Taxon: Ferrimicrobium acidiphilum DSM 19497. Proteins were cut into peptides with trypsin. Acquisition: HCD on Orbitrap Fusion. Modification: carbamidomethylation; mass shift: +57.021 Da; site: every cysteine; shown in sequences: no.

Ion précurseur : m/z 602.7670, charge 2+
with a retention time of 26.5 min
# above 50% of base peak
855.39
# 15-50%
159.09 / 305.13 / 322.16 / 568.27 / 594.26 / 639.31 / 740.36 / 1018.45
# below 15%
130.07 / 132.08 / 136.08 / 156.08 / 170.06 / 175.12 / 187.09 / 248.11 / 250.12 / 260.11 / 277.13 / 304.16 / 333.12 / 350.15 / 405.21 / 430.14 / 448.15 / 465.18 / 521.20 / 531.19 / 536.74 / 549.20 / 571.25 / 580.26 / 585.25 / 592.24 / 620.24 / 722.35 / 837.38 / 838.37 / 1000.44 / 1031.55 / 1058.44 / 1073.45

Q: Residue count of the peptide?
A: 9 residues in total.

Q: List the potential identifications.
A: WYDTAYTER
Estimated probability: 0.99

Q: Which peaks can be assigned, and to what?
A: 855.39 y7; 1018.45 y8; 322.16 a2; 740.36 y6; 159.09 imm W; 594.26 p-NH3²⁺; 568.27 y4; 639.31 y5; 405.21 y3; 350.15 b2; 837.38 y7-H2O; 175.12 y1; 465.18 b3; 1000.44 y8-H2O; 136.08 imm Y; 304.16 y2; 722.35 y6-H2O

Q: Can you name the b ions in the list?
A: b2 and b3.